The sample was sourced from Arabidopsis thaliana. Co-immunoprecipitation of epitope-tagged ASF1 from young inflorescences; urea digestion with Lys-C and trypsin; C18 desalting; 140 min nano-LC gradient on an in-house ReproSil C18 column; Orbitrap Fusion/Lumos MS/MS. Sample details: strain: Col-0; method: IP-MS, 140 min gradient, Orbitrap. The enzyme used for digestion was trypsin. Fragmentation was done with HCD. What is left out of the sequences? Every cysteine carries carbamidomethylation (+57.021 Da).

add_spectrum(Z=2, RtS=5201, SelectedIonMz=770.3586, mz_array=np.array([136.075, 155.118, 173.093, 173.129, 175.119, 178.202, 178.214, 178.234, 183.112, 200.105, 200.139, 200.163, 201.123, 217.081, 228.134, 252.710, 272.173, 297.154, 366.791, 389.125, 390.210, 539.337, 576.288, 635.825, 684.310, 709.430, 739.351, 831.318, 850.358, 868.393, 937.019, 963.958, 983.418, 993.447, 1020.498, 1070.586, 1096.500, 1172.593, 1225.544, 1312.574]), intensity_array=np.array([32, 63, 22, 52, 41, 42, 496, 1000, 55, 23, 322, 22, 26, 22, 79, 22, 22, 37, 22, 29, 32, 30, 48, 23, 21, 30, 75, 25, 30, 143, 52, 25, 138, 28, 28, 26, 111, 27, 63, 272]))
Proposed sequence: NISELDEYWSQR - high
Modified residues: none | Elemental formula: C67H98N18O24 | Calculated monoisotopic mass: 1538.7001 Da | Error: +1.6 ppm | Matched intensity: 38% | Bonds covered: 9 of 11 | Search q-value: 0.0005
Peak annotations: Imm-Y = 136.075, y1 = 175.119, a2 = 200.139, b2 = 228.134, b3-H2O = 297.154, y3 = 390.210, y4 = 576.288, y5 = 739.351, y6 = 868.393, y7 = 983.418, y8 = 1096.500, y9 = 1225.544, y10 = 1312.574